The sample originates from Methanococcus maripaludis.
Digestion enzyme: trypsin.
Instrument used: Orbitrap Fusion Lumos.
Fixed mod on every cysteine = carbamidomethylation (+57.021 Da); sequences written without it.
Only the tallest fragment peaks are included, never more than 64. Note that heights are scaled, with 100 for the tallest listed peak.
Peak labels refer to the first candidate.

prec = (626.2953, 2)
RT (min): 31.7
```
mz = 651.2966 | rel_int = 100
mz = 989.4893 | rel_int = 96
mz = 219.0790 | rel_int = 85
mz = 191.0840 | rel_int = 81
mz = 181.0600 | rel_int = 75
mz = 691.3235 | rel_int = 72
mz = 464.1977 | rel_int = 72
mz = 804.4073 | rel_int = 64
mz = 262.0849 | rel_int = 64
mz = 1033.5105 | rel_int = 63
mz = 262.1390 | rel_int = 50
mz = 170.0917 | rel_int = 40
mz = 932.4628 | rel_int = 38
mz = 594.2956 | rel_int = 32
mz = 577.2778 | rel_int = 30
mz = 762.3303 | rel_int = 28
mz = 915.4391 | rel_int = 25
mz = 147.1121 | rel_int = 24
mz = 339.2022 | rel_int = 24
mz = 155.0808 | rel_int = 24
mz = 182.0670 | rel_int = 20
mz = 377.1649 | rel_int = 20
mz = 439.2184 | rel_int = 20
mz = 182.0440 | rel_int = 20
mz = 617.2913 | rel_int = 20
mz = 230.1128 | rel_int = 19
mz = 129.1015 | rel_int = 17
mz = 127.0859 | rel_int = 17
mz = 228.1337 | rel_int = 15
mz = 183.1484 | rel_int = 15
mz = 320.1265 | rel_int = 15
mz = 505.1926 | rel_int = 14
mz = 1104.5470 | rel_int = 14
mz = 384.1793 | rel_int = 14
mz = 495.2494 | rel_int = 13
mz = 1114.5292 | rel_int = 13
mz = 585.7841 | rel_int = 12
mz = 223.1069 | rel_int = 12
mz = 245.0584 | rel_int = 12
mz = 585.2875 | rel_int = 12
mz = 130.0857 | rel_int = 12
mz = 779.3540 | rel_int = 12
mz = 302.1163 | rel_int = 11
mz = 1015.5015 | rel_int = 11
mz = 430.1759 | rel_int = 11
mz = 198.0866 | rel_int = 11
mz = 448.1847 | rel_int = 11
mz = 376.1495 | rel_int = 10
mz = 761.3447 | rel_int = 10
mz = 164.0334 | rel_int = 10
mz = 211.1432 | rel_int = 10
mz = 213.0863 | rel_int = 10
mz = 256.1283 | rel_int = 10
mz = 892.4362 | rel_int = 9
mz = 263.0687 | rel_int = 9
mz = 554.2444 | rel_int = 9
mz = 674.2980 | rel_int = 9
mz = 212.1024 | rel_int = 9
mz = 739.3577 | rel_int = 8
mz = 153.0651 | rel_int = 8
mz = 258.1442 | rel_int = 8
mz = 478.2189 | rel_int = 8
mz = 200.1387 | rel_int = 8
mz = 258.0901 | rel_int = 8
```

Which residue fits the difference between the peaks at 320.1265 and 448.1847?
Taking the difference yields 128.0582, in agreement with glutamine (Q), residue mass 128.0586.

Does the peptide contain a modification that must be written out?
Yes, report oxidation on M1.

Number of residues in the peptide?
Its length is 11 residues.

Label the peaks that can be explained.
y1 at 147.1121 | y2 at 262.1390 | y3 at 377.1649 | y4 at 464.1977 | y5 at 577.2778 | y6 at 691.3235 | y7 at 804.4073 | y8 at 932.4628 | y9 at 1033.5105 | y10 at 1104.5470 | b2 at 219.0790 | b3 at 320.1265 | b4 at 448.1847 | y1-H2O at 129.1015 | y1-NH3 at 130.0857 | y6-NH3 at 674.2980 | y8-NH3 at 915.4391 | y9-H2O at 1015.5015 | b2-CH4SO at 155.0808 | b3-CH4SO at 256.1283 | b3-H2O at 302.1163 | b4-H2O at 430.1759 | a2 at 191.0840 | prec-CH4SO++ at 594.2956 | prec-H2O++ at 617.2913 | int(IN-CO) at 200.1387 | int(TQ-H2O) at 212.1024 | int(IN) at 228.1337 | int(TQ) at 230.1128

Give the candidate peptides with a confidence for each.
M(ox)ATQINISDDK - 0.99
Probable second peptide in the scan: NM(ox)PLQPDYEK, charge 2, m/z 625.79; its peaks: b2 at 262.0849 | y3 at 439.2184 | y4 at 554.2444 | y5 at 651.2966 | y6 at 779.3540 | y7 at 892.4362 | y8 at 989.4893